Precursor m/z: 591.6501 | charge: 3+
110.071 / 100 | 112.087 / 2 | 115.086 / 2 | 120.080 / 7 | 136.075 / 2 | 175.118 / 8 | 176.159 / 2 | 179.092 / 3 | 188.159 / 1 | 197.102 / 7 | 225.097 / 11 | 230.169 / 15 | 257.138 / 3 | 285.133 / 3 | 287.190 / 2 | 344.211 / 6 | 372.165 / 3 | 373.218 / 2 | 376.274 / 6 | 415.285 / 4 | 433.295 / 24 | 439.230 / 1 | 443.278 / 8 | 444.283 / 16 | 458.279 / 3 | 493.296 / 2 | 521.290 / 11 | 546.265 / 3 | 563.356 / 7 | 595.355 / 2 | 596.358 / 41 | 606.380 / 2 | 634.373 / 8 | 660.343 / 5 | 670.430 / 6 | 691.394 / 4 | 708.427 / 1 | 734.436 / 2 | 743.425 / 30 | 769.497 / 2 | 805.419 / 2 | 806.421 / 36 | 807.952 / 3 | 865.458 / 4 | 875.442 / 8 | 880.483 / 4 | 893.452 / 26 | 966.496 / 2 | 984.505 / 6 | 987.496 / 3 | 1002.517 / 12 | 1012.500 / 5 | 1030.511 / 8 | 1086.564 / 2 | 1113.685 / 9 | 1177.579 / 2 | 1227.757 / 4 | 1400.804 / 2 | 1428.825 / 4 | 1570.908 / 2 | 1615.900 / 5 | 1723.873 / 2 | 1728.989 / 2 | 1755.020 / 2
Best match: [+229.1629]-GSFLGDSHFYGK[+229.1629]
Confidence: 99%
Explained intensity: 75%
Cleavages seen: 10 of 11
Taxon: Nematostella vectensis
Observed mass: 1771.928 Da
Stretches of unproven order: S2-F3
Explained peaks:
| m/z | ion |
|---|---|
| 376.274 | y1 +K[+229.1629] |
| 433.295 | y2 +G |
| 596.358 | y3 +Y |
| 743.425 | y4 +F |
| 880.483 | y5 +H |
| 287.190 | b1 +[+229.1629]-G |
| 521.290 | b3 +SF |
| 634.373 | b4 +L |
| 691.394 | b5 +G |
| 806.421 | b6 +D |
| 893.452 | b7 +S |
| 1030.511 | b8 +H |
| 1177.579 | b9 +F |
| 415.285 | y2-H2O |
| 875.442 | b7-H2O |
| 1012.500 | b8-H2O |
| 493.296 | a3 |
| 606.380 | a4 |
| 865.458 | a7 |
| 1002.517 | a8 |
| 197.102 | SH-CO internal |
| 225.097 | SH internal |
| 257.138 | HF-CO internal |
| 285.133 | HF internal |
| 372.165 | SHF internal |
| 110.071 | imm H |
| 120.080 | imm F |
| 136.075 | imm Y |
| 230.169 | cleaved tag |

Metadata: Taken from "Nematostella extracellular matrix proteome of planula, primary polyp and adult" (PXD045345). Species sampled: Nematostella vectensis. Conditions of this sample: material: decellularized mesoglea (extracellular matrix). Proteins were cut into peptides with trypsin. Run on Q Exactive.